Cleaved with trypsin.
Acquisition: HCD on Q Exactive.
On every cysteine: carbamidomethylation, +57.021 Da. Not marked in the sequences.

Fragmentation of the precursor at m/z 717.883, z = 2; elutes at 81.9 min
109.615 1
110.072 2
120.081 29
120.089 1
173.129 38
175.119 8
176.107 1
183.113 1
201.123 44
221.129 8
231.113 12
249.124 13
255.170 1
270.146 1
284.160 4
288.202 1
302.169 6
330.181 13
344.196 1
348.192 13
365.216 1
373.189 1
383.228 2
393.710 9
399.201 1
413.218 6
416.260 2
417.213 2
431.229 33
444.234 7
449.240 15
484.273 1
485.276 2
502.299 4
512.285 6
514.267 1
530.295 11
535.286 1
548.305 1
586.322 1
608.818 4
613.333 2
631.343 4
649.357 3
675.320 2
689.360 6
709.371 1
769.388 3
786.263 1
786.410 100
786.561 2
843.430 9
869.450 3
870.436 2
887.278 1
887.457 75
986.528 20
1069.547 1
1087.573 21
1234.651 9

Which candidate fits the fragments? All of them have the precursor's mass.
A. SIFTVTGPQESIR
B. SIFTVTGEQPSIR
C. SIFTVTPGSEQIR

C, i.e. SIFTVTPGSEQIR.

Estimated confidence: firm
Annotated peaks: 175.119 = y1 | 288.202 = y2 | 416.260 = y3 | 689.360 = y6 | 786.410 = y7 | 393.710 = y7(2+) | 887.457 = y8 | 444.234 = y8(2+) | 986.528 = y9 | 1087.573 = y10 | 1234.651 = y11 | 201.123 = b2 | 348.192 = b3 | 449.240 = b4 | 548.305 = b5 | 649.357 = b6 | 769.388 = y7-17 | 869.450 = y8-18 | 870.436 = y8-17 | 535.286 = y10-18(2+) | 608.818 = y11-18(2+) | 183.113 = b2-18 | 330.181 = b3-18 | 431.229 = b4-18 | 530.295 = b5-18 | 631.343 = b6-18 | 173.129 = a2 | 709.371 = p-17(2+) | 221.129 = internal FT-28 | 231.113 = internal FT-18 | 249.124 = internal FT | 284.160 = internal TVT-18 | 302.169 = internal TVT | 120.081 = immonium F